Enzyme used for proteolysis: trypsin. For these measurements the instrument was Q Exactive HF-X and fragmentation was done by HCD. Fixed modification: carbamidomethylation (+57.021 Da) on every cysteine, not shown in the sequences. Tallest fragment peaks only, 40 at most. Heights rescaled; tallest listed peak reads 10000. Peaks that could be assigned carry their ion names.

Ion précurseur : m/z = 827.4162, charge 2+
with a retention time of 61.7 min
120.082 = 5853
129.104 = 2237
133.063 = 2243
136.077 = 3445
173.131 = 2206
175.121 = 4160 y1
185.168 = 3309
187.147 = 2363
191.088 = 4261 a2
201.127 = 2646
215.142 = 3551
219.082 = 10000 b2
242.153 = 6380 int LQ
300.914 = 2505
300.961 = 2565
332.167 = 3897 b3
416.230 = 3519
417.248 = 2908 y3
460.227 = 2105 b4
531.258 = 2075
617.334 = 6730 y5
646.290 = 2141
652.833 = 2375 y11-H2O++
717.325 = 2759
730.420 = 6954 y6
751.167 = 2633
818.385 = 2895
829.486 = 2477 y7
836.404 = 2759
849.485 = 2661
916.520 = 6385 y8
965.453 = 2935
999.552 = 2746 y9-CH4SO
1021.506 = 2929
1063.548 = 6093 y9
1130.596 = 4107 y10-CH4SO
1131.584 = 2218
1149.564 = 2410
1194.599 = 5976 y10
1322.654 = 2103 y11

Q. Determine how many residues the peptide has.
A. It has 14 residues.

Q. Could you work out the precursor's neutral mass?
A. Result 1652.818 Da; calc: (m/z − 1.00728) × 2.

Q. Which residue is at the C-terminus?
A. R (arginine).

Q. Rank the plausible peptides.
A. AM[+15.9949]LQMM[+15.9949]SVIAELER
Conf.: very strong, 98%

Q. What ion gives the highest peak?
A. m/z 219.082 represents b2, namely the first 2 residues (AM), charge 1+.

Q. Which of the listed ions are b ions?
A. b2, b3 and b4.